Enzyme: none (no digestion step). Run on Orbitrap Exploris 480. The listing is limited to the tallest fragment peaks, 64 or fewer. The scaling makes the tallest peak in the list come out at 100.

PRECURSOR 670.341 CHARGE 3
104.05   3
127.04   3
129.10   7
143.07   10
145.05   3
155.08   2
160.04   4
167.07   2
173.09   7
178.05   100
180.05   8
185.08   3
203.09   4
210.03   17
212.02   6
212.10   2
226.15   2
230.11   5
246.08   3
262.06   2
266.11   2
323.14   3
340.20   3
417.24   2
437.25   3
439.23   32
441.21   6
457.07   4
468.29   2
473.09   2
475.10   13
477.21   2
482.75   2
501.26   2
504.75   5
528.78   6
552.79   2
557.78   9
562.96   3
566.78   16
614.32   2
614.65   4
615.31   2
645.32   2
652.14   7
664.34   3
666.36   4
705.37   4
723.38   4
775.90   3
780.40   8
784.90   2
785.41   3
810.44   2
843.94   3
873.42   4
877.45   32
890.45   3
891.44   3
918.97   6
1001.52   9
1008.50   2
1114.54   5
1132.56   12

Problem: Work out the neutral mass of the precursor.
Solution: Subtract 1.00728 from the m/z and multiply the result by 3: 2008.001 Da.

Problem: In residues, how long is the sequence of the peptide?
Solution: The peptide has 24 residues.

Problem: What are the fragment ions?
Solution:
- y2 +PG, 173.09
- y3 +G, 230.11
- y6 +PGG, 441.21
- y8 +PK, 666.36
- y9 +G, 723.38
- y10 +G, 780.40
- y11 +P, 877.45
- y11²⁺, 439.23
- y12 +M, 1008.50
- y12²⁺, 504.75
- y20²⁺, 843.94
- y22³⁺ +PG, 614.32
- b3 +[Gln->pyro-Glu]-QGP, 266.11
- b4 +G, 323.14
- b6 +PG, 477.21
- b11, 873.42
- b12 +K, 1001.52
- b12²⁺, 501.26
- b13 +M, 1132.56
- b13²⁺, 566.78
- b14²⁺ +P, 615.31
- b18²⁺, 784.90
- b21²⁺ +PGG, 890.45
- b22²⁺ +G, 918.97
- y2-H2O, 155.08
- y3-H2O, 212.10
- b13-H2O, 1114.54
- b13-H2O²⁺, 557.78
- b18-H2O²⁺, 775.90
- p-H2O³⁺, 664.34
- internal-PK, 226.15
- internal-GGPK, 340.20
- internal-PGGPK, 437.25
- internal-PKGGK, 468.29
- M immonium, 104.05
- y22³⁺ isotope, 614.65
- b18²⁺ isotope, 785.41

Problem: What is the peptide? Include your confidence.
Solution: [Gln->pyro-Glu]-QGPGPGGPKGGKMPGGPKPGGGPG [almost certain, 99%]